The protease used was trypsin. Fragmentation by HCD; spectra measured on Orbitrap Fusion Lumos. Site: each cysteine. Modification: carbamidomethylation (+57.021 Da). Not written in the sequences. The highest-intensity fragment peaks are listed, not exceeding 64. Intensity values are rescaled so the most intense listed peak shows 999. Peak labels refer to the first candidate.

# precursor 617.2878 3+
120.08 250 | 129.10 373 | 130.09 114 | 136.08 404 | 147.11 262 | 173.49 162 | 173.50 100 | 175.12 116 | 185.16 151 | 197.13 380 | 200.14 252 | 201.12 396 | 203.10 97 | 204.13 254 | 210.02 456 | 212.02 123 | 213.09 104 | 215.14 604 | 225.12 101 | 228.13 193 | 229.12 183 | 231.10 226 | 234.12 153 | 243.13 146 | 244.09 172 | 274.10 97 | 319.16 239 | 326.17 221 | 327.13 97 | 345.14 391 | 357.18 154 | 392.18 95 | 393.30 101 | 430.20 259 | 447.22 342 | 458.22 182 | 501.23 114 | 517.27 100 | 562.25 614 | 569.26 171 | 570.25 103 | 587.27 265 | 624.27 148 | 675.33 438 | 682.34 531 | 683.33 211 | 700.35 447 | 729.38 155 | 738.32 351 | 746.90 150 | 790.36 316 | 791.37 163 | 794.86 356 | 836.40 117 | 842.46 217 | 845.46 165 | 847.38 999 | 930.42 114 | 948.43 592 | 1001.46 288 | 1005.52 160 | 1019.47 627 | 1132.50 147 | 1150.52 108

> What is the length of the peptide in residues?
It contains 17 residues.

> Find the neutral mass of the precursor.
The calculation (m/z − 1.00728) × 3 returns 1848.842 Da.

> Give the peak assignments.
y1+ +K 147.11
y2+ +G 204.13
y3+ +D 319.16
y4+ +Q 447.22
y5+ +D 562.25
y6+ +L 675.33
y7+ +D 790.36
y8+ +G 847.38
y9+ +T 948.43
y10+ +A 1019.47
y11+ +M 1150.52
b2+ +EI 243.13
b5+ +TEN 587.27
b6+ +L 700.35
y1-H2O+ 129.10
y1-NH3+ 130.09
y4-NH3+ 430.20
y9-H2O+ 930.42
y10-H2O+ 1001.46
y10-H2O++ 501.23
y11-H2O+ 1132.50
b2-H2O+ 225.12
b3-H2O+ 326.17
b5-H2O+ 569.26
b6-H2O+ 682.34
b6-NH3+ 683.33
a2+ 215.14
int(NL-CO) 200.14
int(DL-CO) 201.12
int(TE-CO) 203.10
int(TE-H2O) 213.09
int(NL) 228.13
int(DL) 229.12
int(TE) 231.10
int(EN) 244.09
int(TGD) 274.10
int(TEN-H2O) 327.13
int(TEN) 345.14
int(ENL) 357.18
int(ITEN) 458.22

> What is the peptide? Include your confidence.
EITENLMATGDLDQDGK 99%